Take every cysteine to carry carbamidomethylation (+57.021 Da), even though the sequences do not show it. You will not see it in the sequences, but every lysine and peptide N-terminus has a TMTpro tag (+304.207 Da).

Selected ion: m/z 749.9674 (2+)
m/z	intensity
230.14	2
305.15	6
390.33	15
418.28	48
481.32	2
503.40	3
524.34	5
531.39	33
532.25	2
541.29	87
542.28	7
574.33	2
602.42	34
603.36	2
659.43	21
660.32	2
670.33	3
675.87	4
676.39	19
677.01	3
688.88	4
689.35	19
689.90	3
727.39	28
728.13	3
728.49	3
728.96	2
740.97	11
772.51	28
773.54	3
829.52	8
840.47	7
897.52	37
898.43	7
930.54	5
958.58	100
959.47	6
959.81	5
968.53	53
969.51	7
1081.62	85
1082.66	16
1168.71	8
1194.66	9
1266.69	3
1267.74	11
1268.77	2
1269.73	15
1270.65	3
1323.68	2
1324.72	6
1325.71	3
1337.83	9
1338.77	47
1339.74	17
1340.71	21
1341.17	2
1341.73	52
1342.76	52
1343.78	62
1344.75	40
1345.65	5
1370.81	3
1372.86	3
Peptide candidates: {"LLAGIGEPLVGR": "99%"}
Molecular formula: C62[13C]7H120N16[15N]2O18
Intensity explained: 62%
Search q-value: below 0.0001
Peak annotations: 390.33 = a1 | 418.28 = b1 | 503.40 = a2 | 524.34 = y5-NH3 | 531.39 = b2 | 532.25 = b2 isotope | 541.29 = y5 | 542.28 = y5 isotope | 574.33 = a3 | 602.42 = b3 | 603.36 = b3 isotope | 659.43 = b4 | 660.32 = b4 isotope | 670.33 = y6 | 727.39 = y7 | 740.97 = p-H2O^2+ | 772.51 = b5 | 773.54 = b5 isotope | 829.52 = b6 | 840.47 = y8 | 897.52 = y9 | 898.43 = y9 isotope | 930.54 = a7 | 958.58 = b7 | 959.47 = b7 isotope | 968.53 = y10 | 969.51 = y10 isotope | 1081.62 = y11 | 1082.66 = y11 isotope | 1168.71 = b9 | 1267.74 = b10 | 1268.77 = b10 isotope | 1324.72 = b11 | 1325.71 = b11 isotope

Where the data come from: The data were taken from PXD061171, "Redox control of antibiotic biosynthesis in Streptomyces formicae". The sample is from Streptomyces formicae. Sample conditions: material: whole-cell biomass; medium: SFM agar; time: 5 days growth. The protein sample was treated with trypsin for digestion. Spectra from Orbitrap Eclipse, fragmentation method CID. Fragment m/z values are accurate only to about 0.5.